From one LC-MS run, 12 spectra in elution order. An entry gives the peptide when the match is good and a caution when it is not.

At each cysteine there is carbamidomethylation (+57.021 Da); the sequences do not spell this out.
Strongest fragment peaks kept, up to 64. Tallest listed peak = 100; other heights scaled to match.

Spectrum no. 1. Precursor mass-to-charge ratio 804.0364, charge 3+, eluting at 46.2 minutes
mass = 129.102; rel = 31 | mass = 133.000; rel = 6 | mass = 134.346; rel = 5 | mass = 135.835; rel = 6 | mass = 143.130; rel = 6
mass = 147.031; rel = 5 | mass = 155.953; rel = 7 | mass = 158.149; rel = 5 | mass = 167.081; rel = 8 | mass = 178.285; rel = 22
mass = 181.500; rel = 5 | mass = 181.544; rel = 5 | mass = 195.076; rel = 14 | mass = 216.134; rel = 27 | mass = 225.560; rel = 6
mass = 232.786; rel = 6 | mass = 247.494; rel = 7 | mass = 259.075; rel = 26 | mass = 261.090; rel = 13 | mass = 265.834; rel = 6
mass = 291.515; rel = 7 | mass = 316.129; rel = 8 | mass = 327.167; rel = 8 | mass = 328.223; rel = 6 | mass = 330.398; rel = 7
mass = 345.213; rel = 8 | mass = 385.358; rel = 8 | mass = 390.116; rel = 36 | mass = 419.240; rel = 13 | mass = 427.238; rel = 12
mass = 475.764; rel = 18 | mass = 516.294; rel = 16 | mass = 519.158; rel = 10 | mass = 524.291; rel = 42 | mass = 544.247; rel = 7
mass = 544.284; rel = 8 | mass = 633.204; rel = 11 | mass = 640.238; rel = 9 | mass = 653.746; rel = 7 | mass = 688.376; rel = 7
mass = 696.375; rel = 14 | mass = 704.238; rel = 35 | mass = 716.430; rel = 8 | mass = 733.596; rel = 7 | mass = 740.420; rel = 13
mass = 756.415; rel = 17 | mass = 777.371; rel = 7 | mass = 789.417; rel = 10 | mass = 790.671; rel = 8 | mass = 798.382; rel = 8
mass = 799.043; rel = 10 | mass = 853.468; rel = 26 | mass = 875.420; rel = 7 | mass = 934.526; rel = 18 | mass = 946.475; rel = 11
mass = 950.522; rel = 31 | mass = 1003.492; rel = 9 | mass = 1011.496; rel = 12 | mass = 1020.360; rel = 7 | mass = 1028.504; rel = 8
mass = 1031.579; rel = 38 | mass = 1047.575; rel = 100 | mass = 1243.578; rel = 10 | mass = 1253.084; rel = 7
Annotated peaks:
| m/z | ion |
|---|---|
| 756.415 | y6 |
| 853.468 | y7 +P |
| 427.238 | y7++ |
| 950.522 | y8 +P |
| 475.764 | y8++ |
| 1047.575 | y9 +P |
| 524.291 | y9++ |
| 696.375 | y12++ +ESK |
| 789.417 | y13++ +W |
| 946.475 | y16++ +NAE |
| 259.075 | b2 +(pyro)-QM(ox) |
| 390.116 | b3 +M |
| 519.158 | b4 +E |
| 633.204 | b5 +N |
| 704.238 | b6 +A |
| 129.102 | y1-H2O |
| 195.076 | b2-CH4SO |
| 640.238 | b6-CH4SO |
| 216.134 | int(SK) |
| 261.090 | int(ME) |
| 316.129 | int(EW) |
Best hit: (pyro)-QM(ox)MENAEWESKPPPP(ox)GWRPK
Estimated confidence: 60%
Other contenders: (pyro)-QM(ox)MENAEWESKPPPPGW(ox)RPK - 25%; something else - 15%

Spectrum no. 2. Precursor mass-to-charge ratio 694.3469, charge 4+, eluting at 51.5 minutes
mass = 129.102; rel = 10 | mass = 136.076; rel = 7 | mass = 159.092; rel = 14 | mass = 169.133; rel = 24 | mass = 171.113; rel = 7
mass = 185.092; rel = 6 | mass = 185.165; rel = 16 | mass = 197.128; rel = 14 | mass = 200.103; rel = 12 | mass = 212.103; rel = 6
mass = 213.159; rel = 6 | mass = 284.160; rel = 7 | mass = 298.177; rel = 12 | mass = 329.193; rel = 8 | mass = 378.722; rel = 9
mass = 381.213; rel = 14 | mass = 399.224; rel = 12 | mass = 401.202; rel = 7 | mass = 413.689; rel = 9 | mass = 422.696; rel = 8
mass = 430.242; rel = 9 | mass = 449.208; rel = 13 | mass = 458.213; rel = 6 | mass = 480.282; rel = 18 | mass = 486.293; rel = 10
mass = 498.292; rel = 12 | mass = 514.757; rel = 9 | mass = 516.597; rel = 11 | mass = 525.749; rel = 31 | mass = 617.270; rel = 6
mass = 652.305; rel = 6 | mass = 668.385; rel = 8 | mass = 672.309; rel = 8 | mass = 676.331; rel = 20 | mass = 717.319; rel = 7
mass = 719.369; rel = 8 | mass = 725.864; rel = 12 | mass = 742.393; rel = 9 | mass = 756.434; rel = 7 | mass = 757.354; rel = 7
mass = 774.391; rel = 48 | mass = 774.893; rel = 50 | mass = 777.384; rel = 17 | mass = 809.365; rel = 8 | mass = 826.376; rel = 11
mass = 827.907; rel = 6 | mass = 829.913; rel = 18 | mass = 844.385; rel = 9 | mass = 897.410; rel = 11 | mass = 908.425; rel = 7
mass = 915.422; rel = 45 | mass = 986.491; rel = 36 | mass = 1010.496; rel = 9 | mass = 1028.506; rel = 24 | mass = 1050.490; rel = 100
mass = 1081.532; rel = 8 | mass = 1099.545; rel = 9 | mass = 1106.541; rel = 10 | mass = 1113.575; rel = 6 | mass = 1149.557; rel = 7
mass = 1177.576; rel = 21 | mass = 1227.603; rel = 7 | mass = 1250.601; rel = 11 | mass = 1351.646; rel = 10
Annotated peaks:
| m/z | ion |
|---|---|
| 719.369 | y6 |
| 1050.490 | y9 +PSM(ox) |
| 525.749 | y9++ |
| 1149.557 | y10 +V |
| 1250.601 | y11 +T |
| 1351.646 | y12 +T |
| 676.331 | y12++ |
| 725.864 | y13++ +V |
| 774.391 | y14++ +P |
| 516.597 | y14+++ |
| 757.354 | b7 |
| 844.385 | b8 +S |
| 915.422 | b9 +A |
| 1028.506 | b10 +L |
| 1099.545 | b11 +A |
| 1227.603 | b12 +Q |
| 129.102 | y1-H2O |
| 986.491 | y9-CH4SO |
| 742.393 | y14-CH4SO++ |
| 829.913 | y15-NH3++ |
| 826.376 | b8-H2O |
| 897.410 | b9-H2O |
| 1010.496 | b10-H2O |
| 1081.532 | b11-H2O |
| 171.113 | a2 |
| 169.133 | int(PV-CO) |
| 185.092 | int(PS) |
| 197.128 | int(PV) |
| 200.103 | int(AQ) |
| 284.160 | int(VPS) |
| 298.177 | int(PVT) |
| 399.224 | int(PVTT) |
| 498.292 | int(PVTTV) |
| 136.076 | imm(Y) |
| 774.893 | y14++ isotope |
Best hit: TPPPSYNSALAQPVTTVPSM(ox)GETERK
Estimated confidence: 85%
Other contenders: something else - 15%

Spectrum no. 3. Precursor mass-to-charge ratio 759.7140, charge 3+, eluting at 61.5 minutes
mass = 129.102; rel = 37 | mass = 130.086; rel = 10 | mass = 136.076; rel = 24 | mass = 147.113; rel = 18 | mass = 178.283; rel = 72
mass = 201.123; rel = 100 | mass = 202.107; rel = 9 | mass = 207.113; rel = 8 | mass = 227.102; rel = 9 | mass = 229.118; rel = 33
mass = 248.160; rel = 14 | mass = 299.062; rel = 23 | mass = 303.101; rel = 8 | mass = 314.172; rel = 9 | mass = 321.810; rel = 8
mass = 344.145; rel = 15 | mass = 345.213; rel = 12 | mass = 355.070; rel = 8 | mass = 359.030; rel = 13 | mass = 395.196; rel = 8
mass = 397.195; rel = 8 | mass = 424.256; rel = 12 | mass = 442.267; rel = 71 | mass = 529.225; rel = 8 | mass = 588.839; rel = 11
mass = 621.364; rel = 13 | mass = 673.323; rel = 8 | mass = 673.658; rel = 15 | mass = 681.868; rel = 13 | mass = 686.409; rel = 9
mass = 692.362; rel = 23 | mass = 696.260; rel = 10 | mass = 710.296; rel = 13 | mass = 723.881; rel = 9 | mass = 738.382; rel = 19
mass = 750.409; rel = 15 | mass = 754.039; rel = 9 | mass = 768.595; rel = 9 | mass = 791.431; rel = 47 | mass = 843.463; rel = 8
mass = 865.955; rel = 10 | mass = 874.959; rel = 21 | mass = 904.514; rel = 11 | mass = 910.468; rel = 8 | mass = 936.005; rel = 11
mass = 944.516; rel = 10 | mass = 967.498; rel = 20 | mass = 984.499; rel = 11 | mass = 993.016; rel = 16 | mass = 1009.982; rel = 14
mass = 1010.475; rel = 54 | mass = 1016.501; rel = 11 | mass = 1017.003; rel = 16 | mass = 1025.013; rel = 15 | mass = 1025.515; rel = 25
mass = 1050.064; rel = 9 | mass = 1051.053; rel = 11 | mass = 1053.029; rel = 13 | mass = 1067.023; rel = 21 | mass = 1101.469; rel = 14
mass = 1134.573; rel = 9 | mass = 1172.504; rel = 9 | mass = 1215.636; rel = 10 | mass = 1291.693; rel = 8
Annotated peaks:
| m/z | ion |
|---|---|
| 147.113 | y1 +K |
| 248.160 | y2 +T |
| 395.196 | y3 +M(ox) |
| 621.364 | y5 +LL |
| 750.409 | y6 +E |
| 588.839 | y10++ |
| 1291.693 | y11 +D |
| 681.868 | y12++ +A |
| 874.959 | y15++ +EEK |
| 967.498 | y17++ +NA |
| 1025.013 | y18++ +D |
| 229.118 | b2 +DL |
| 344.145 | b3 +D |
| 529.225 | b5 +NA |
| 1101.469 | b10 |
| 1172.504 | b11 +A |
| 129.102 | y1-H2O |
| 130.086 | y1-NH3 |
| 686.409 | y6-CH4SO |
| 865.955 | y15-H2O++ |
| 993.016 | y18-CH4SO++ |
| 1016.501 | y18-NH3++ |
| 201.123 | a2 |
| 738.382 | precursor-CH4SO+++ |
| 754.039 | precursor-NH3+++ |
| 1017.003 | y18-NH3++ isotope |
| 1025.515 | y18++ isotope |
Best hit: DLDNAEEKADALNKELLM(ox)TK
Estimated confidence: 99%

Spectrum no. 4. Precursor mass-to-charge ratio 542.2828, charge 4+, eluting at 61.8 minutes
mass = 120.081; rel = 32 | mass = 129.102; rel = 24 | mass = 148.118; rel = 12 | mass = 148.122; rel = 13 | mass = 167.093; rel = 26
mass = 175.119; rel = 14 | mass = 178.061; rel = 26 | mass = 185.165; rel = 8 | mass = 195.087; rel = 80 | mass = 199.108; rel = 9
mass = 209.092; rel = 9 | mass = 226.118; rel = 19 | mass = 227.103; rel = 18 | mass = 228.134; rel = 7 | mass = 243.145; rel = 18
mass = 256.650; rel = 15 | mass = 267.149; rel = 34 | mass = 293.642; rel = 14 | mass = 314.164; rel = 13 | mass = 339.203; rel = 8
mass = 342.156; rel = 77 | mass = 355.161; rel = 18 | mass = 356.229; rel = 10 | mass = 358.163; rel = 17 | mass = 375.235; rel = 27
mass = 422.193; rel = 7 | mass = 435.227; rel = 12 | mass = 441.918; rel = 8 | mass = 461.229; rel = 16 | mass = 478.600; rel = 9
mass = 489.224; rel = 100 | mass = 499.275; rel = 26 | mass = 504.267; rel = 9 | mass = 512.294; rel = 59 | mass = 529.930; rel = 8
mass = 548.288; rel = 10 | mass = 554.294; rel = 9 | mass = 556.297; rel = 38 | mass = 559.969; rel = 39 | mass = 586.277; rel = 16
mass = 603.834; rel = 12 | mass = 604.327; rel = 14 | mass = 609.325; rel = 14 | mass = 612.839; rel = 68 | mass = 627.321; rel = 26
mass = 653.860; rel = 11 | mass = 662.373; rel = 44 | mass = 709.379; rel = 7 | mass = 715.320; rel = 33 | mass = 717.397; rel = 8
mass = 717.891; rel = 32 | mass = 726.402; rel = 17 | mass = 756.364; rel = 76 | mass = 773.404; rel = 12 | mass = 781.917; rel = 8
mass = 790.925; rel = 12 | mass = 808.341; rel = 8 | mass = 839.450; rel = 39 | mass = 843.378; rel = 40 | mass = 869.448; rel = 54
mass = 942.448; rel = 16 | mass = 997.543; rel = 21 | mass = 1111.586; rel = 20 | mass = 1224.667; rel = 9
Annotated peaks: none
Best hit: no confident match

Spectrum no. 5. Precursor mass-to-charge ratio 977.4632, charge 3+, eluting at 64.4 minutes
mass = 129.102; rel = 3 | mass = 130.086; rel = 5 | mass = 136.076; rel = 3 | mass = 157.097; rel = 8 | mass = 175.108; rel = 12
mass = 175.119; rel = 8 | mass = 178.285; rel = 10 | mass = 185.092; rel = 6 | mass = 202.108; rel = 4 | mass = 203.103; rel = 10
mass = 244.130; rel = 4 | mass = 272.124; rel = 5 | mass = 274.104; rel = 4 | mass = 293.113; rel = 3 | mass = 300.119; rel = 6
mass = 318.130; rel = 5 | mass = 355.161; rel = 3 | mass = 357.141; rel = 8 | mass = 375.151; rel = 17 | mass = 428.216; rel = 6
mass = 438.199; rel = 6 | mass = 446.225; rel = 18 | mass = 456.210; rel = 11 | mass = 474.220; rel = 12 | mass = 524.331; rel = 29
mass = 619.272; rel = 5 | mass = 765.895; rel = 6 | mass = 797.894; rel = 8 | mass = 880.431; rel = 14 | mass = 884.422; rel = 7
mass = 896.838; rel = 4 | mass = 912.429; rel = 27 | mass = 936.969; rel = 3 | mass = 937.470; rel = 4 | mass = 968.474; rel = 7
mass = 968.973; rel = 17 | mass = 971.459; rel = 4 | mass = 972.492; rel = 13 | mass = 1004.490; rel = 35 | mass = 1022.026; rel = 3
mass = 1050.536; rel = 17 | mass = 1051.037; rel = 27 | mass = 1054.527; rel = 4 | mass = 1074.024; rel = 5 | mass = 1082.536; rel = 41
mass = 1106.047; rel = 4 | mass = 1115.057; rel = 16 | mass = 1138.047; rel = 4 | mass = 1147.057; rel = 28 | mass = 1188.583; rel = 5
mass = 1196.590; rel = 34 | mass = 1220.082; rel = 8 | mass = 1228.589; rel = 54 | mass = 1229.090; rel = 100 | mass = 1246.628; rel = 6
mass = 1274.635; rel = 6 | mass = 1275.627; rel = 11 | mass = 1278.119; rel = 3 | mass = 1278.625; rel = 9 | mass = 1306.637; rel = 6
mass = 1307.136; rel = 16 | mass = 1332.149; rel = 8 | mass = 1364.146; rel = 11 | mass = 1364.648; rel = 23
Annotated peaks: none
Best hit: unassigned

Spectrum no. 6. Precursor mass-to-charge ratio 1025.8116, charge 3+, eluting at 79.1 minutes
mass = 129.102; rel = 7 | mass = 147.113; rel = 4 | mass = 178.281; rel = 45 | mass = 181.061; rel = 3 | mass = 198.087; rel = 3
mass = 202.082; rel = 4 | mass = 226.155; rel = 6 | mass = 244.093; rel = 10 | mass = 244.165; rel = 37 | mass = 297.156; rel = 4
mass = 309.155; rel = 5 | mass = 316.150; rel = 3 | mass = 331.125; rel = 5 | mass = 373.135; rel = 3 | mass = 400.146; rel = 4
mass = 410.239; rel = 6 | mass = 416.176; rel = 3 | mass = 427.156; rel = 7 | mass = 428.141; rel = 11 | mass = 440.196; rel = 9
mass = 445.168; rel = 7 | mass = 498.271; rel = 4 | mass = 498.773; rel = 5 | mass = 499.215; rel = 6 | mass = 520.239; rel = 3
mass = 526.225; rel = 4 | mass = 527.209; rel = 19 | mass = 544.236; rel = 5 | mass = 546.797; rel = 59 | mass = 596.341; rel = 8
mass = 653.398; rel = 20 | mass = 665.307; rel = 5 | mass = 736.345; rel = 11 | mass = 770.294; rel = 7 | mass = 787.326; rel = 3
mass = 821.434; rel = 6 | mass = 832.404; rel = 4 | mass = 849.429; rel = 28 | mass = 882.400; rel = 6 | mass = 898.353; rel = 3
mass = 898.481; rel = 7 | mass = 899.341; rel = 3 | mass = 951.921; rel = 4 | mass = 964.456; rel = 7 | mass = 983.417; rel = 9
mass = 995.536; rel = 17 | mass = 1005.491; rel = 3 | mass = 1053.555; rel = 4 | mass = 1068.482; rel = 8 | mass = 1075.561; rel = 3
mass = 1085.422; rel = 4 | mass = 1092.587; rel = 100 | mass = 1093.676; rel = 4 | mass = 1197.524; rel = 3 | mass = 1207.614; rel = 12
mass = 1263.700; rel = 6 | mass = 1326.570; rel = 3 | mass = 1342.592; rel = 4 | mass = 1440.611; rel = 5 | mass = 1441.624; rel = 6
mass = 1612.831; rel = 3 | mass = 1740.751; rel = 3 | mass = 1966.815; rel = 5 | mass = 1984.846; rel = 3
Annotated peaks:
| m/z | ion |
|---|---|
| 147.113 | y1 +K |
| 244.165 | y2 +P |
| 653.398 | y6 |
| 898.481 | y8 +NM |
| 995.536 | y9 +P |
| 498.271 | y9++ |
| 1092.587 | y10 +P |
| 546.797 | y10++ |
| 1207.614 | y11 +D |
| 244.093 | b2 +QD |
| 331.125 | b3 +S |
| 445.168 | b4 +N |
| 544.236 | b5 +V |
| 787.326 | b7 +NE |
| 129.102 | y1-H2O |
| 226.155 | y2-H2O |
| 1075.561 | y10-NH3 |
| 427.156 | b4-H2O |
| 428.141 | b4-NH3 |
| 526.225 | b5-H2O |
| 527.209 | b5-NH3 |
| 770.294 | b7-NH3 |
| 898.353 | b8-H2O |
| 899.341 | b8-NH3 |
| 1085.422 | b9-NH3 |
| 1966.815 | b17-NH3 |
| 983.417 | b17-H2O++ |
| 202.082 | int(SN) |
| 297.156 | int(PQA) |
| 309.155 | int(PPN) |
| 316.150 | int(SLD) |
| 373.135 | int(NEE) |
| 410.239 | int(PQAL) |
| 416.176 | int(DSNV) |
| 440.196 | int(PPNM) |
| 665.307 | int(PPNMPQ) |
| 498.773 | y9++ isotope |
Best hit: QDSNVNEEWKSM(ox)FGSLDPPNMPQALPK
Estimated confidence: 90%

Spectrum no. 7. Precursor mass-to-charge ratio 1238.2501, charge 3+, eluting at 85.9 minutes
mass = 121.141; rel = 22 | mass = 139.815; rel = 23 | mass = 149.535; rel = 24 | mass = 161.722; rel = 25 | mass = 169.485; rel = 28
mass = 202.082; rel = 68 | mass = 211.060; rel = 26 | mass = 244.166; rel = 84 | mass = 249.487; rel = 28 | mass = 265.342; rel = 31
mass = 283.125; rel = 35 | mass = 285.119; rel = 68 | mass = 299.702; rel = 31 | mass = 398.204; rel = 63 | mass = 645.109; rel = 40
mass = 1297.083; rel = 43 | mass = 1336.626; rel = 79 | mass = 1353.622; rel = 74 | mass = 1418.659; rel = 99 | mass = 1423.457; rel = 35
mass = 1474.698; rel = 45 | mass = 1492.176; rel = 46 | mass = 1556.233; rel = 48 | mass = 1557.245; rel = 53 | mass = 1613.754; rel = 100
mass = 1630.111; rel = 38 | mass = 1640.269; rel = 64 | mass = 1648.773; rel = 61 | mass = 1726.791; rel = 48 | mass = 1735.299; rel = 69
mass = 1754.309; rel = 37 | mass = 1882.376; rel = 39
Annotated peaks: none
Best hit: unassigned

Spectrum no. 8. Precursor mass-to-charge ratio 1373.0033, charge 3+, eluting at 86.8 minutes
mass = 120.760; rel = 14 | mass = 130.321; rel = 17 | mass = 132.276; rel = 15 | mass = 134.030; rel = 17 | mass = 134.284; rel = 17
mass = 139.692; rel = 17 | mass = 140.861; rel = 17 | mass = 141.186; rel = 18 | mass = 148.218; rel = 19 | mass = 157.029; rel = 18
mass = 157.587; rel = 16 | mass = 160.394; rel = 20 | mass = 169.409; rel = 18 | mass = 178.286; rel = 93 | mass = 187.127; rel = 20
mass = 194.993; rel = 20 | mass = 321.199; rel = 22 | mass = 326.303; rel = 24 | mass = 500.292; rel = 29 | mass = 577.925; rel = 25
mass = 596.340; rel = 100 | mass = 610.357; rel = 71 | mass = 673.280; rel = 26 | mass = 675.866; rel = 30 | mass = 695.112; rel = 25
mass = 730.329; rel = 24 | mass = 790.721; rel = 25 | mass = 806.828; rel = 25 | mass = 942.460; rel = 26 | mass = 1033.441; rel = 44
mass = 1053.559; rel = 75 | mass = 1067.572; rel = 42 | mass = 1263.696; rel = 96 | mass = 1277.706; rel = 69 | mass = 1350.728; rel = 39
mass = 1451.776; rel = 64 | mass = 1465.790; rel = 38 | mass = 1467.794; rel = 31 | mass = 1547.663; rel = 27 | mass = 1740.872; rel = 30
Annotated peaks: none
Best hit: unidentified

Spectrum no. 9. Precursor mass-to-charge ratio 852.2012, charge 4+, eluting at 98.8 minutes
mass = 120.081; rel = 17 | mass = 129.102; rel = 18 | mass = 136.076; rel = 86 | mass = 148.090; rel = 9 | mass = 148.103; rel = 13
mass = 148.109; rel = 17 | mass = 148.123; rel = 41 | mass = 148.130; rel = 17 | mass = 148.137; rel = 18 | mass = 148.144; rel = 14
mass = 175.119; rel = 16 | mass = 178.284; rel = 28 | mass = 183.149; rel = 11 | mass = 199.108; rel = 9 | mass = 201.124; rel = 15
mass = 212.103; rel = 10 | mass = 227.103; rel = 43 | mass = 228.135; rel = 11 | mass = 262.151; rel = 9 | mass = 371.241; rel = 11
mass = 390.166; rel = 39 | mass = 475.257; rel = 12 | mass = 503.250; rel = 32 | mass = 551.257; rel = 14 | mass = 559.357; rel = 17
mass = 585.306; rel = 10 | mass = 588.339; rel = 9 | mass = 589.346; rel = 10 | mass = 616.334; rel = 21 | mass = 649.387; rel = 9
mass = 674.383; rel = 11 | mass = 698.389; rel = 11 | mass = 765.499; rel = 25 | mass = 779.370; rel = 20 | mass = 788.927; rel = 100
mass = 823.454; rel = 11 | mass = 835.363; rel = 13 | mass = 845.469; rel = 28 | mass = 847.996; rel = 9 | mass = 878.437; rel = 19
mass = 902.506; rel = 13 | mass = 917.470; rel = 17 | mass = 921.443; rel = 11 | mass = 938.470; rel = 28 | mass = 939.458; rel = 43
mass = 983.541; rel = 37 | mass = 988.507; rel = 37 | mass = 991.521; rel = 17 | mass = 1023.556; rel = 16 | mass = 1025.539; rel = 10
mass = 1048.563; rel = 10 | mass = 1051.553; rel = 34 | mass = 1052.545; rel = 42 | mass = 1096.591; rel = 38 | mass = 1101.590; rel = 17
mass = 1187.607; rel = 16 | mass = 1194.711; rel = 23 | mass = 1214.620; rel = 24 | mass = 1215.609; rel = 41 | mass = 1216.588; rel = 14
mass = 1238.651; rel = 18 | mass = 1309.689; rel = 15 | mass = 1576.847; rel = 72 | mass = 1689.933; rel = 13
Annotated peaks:
| m/z | ion |
|---|---|
| 175.119 | y1 +R |
| 559.357 | y5 |
| 674.383 | y6 +D |
| 917.470 | y8 +QD |
| 988.507 | y9 +A |
| 1101.590 | y10 +L |
| 1238.651 | y11 +H |
| 1309.689 | y12 +A |
| 1576.847 | y15 +PGI |
| 788.927 | y15++ |
| 1689.933 | y16 +L |
| 845.469 | y16++ |
| 983.541 | y18++ +YI |
| 1096.591 | y20++ +PE |
| 938.470 | b8 |
| 1051.553 | b9 +I |
| 1214.620 | b10 +Y |
| 921.443 | b8-NH3 |
| 201.124 | a2 |
| 1023.556 | a9 |
| 199.108 | int(PE-CO) |
| 227.103 | int(PE) |
| 228.135 | int(IN) |
| 390.166 | int(YPE) |
| 503.250 | int(IYPE) |
| 589.346 | int(PGIAHL) |
| 616.334 | int(PEYIL) |
| 136.076 | imm(Y) |
Best hit: EVPRNDINIYPEYILPGIAHLAQDDATIVR
Estimated confidence: 90%

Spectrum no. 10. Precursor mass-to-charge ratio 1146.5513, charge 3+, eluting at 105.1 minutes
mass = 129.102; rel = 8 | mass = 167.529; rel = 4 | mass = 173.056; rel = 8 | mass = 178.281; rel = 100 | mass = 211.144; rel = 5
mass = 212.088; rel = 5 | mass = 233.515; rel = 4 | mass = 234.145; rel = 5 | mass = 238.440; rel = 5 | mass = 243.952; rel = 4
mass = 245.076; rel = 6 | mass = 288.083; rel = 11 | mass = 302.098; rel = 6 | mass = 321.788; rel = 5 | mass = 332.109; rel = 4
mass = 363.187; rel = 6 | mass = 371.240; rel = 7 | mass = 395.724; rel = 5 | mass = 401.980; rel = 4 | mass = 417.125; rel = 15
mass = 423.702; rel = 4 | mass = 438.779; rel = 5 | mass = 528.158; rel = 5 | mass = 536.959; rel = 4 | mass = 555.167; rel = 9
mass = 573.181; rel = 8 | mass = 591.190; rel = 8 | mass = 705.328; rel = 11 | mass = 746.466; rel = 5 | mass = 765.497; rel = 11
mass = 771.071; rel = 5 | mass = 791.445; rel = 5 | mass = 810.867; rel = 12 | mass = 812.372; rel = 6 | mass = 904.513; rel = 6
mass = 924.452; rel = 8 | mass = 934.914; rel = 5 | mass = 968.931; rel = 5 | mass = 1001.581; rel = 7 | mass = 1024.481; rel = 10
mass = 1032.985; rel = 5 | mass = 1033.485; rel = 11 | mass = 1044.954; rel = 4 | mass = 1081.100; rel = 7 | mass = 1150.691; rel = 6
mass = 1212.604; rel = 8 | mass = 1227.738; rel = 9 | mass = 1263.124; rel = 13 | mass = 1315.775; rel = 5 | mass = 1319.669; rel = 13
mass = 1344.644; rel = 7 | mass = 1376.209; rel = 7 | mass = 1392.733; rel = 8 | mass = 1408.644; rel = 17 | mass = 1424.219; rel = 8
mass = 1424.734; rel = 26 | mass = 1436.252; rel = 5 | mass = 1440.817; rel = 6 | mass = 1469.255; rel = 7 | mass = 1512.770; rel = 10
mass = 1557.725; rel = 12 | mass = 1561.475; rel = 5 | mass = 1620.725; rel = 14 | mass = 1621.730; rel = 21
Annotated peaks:
| m/z | ion |
|---|---|
| 234.145 | y2 +SK |
| 363.187 | y3 +E |
| 1408.644 | y12 |
| 1620.725 | y14 +PD |
| 810.867 | y14++ |
| 924.452 | y16++ +KV |
| 1424.219 | y25++ |
| 173.056 | b2 +DG |
| 288.083 | b3 +D |
| 417.125 | b4 +E |
| 591.190 | b6 +SS |
| 129.102 | y1-H2O |
| 1344.644 | y12-CH4SO |
| 573.181 | b6-H2O |
| 302.098 | int(GDE) |
| 332.109 | int(DES) |
| 1621.730 | y14 isotope |
Best hit: DGDESSPILTSFELVKVPDPQM(ox)SMENLVESK
Estimated confidence: 45%
Other contenders: DGDESSPILTSFELVKVPDPQMSM(ox)ENLVESK - 40%

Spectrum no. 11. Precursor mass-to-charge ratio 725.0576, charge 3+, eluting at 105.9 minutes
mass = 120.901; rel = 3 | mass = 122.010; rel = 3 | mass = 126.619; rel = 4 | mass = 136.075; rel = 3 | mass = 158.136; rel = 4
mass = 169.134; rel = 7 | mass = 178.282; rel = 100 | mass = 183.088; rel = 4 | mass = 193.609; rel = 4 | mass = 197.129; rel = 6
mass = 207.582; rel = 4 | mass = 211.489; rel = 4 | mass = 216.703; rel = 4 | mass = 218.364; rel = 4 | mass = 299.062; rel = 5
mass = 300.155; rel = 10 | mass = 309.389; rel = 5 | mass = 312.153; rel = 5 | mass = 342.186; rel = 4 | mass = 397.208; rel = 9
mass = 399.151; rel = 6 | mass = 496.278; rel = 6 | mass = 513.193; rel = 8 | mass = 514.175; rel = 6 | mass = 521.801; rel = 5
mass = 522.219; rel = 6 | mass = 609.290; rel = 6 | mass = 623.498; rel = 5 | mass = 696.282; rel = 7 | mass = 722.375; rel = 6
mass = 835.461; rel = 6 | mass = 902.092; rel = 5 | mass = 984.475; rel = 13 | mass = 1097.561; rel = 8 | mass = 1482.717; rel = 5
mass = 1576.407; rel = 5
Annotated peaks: none
Best hit: none found

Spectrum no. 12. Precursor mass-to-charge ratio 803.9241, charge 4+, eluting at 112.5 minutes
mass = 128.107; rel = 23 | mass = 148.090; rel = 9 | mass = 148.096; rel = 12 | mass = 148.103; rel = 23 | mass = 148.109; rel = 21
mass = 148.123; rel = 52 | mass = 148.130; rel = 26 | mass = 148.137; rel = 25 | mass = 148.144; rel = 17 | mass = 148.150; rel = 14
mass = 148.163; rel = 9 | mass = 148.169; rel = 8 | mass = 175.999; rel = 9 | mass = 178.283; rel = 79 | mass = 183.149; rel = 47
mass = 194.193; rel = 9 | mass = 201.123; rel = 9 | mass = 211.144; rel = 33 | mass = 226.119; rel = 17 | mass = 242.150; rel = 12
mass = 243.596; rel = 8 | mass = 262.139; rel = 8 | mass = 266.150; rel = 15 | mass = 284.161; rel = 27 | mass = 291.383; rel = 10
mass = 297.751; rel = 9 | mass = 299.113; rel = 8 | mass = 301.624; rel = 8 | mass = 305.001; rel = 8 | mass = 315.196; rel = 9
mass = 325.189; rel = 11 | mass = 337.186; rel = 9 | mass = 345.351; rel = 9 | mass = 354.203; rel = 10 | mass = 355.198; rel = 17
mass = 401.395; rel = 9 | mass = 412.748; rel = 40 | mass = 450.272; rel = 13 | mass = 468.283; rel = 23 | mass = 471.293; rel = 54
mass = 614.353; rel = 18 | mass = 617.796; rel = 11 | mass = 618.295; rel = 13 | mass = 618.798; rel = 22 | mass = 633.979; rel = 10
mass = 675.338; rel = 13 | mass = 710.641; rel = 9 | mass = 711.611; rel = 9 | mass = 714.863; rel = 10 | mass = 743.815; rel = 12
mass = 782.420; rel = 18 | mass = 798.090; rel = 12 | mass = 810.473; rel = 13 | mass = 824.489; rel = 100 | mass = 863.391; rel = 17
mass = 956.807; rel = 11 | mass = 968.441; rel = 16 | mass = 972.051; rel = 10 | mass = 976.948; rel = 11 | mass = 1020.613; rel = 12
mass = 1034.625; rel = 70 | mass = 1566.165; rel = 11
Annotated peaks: none
Best hit: no peptide assigned

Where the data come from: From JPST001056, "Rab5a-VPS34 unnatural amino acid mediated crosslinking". The sample comes from Homo sapiens. The study maps where GTP-bound Rab5a binds the human VPS34 lipid kinase complex II, using a Rab5a mutant carrying the crosslinking unnatural amino acid BrCO6K at position 84. Purified VPS34 alone or complex II was incubated with Rab5a-GTP-BrCO6K. The crosslinked gel band near 126 kDa from each reaction was analysed by LC-MS/MS to identify crosslinked residues. Sample details: material: SDS-PAGE gel band of crosslinked product (~126 kDa); treatment: crosslinking with Rab5a(Q79L)-GTP carrying BrCO6K at position 84; crosslinking partner: VPS34 complex II. The digesting enzyme was trypsin. Spectra were acquired on Orbitrap Fusion Lumos.